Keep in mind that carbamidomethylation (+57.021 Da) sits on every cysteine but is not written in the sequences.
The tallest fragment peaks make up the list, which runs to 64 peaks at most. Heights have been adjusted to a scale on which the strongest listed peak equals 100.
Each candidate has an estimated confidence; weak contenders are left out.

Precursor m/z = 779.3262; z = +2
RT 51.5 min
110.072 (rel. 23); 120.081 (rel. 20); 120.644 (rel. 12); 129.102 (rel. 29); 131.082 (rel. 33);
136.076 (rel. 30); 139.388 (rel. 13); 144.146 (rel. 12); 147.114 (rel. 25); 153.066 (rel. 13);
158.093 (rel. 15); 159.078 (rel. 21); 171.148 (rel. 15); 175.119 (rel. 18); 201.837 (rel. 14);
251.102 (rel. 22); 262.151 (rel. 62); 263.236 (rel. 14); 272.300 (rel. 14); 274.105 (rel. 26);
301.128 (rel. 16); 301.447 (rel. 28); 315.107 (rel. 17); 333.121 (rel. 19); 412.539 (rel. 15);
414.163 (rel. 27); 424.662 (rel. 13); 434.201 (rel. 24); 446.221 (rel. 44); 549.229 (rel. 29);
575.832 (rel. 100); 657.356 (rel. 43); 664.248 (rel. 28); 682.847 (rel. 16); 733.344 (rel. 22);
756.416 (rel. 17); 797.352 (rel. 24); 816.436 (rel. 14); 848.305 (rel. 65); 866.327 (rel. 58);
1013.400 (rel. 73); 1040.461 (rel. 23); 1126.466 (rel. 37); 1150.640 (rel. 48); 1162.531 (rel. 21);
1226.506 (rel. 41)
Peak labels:
mz,ion
1013.400,y8
262.151,y2
866.327,y7
131.082,a2
549.229,y5
664.248,y6
414.163,b5-H2O
274.105,internal SGE
434.201,y4
159.078,b2
120.081,F immonium
175.119,y1
158.093,y1-NH3
424.662,y7-H2O 2+
Rank 1: SASGELFW(+15.99)DDGDSR
Estimated probability: 0.90
Modified residues: oxidation on W8
Theoretical neutral mass: 1556.6379 Da
Precursor error: -0.1 ppm
Backbone bonds with an ion: 8 of 13
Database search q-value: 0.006
Organism: Danio rerio

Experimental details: Organism: Danio rerio. The peptides come from proteins digested with trypsin. Spectra were acquired by HCD fragmentation; the instrument was Q Exactive HF.